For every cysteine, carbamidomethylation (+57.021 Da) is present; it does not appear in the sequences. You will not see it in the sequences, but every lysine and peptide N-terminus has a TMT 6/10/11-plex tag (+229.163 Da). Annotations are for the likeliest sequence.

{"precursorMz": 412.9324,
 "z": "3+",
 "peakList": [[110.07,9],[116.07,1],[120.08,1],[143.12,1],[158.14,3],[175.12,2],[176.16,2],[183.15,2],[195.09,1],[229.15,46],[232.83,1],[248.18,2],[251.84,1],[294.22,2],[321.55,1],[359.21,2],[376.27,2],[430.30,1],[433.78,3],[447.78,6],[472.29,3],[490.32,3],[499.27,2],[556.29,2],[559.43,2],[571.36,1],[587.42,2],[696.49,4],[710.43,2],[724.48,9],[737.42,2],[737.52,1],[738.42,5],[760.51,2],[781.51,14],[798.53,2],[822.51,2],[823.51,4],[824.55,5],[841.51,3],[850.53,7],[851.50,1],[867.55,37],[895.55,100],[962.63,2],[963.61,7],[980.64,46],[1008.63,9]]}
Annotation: 229.15 y_2 | 587.42 b_1 | 294.22 b_1²⁺ | 724.48 b_2 | 781.51 b_3 | 895.55 b_4 | 1008.63 b_5 | 559.43 a_1 | 696.49 a_2 | 867.55 a_4 | 980.64 a_5 | 195.09 internal-HG | 110.07 immonium H
Possible peptides:
#1 KHGNIPL	0.85
Elemental formula: C51[13C]8H99N13[15N]2O13; Explained intensity: 77%; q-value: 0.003; Precursor neutral mass: 1235.775 Da; Stretches of unproven order: P6-L7

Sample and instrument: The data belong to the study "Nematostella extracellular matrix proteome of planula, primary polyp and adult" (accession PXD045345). The sample was sourced from Nematostella vectensis. The sample: material: decellularized mesoglea (extracellular matrix). Proteolysis was carried out with trypsin. The spectra were recorded on Q Exactive.